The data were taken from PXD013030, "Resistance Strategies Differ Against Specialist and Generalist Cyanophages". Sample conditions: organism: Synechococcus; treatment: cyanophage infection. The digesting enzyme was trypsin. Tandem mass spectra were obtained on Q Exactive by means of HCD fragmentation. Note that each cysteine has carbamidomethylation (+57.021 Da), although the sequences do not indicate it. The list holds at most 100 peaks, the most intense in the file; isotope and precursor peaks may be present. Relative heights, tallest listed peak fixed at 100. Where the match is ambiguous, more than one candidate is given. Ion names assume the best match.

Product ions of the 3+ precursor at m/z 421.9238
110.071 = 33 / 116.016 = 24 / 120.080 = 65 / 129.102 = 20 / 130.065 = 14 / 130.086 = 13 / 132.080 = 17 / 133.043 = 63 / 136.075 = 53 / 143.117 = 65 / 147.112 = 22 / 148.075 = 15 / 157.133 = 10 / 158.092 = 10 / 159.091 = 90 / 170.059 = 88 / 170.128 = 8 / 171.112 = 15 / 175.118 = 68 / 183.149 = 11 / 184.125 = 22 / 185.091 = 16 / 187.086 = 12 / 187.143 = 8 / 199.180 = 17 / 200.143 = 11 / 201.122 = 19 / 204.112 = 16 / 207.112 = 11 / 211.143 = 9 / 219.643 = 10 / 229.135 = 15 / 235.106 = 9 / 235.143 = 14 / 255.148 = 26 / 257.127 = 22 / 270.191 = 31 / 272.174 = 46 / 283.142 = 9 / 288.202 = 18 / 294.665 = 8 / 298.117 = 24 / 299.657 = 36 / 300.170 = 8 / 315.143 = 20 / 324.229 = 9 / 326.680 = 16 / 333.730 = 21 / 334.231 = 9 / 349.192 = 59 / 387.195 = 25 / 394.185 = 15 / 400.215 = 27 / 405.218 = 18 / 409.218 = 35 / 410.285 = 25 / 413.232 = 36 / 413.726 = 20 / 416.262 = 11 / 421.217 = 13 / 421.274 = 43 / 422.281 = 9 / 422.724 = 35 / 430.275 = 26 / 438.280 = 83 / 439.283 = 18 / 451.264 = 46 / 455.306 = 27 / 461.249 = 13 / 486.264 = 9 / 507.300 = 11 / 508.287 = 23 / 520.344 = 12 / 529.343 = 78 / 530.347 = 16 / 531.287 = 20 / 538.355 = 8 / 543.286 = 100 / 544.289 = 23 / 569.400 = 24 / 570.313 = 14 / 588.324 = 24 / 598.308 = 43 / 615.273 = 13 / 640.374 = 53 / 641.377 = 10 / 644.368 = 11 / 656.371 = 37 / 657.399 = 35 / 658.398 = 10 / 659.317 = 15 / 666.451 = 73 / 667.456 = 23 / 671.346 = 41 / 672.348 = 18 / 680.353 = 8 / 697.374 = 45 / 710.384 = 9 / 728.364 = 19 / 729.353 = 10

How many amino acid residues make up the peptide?
11 amino acid residues.

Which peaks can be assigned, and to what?
147.11: y1 +K; 569.40: y5; 666.45: y6 +P; 333.73: y6 2+; 270.19: b2 +RL; 184.13: b3 2+ +P; 438.28: b4 +A; 219.64: b4 2+; 598.31: b5 +C; 299.66: b5 2+; 129.10: y1-H2O; 130.09: y1-NH3; 175.12: b3-H2O 2+; 410.29: a4; 570.31: a5; 133.04: immonium C(cam); 334.23: y6 2+ 13C; 439.28: b4 13C; 667.46: y6 13C

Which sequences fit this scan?
* RLPACPPLLVK (99%)
Another precursor seems to contribute: WLGVPDR, 2+, precursor 421.73. Ions: 300.17: b2; 387.20: y3; 486.26: y4; 543.29: y5; 656.37: y6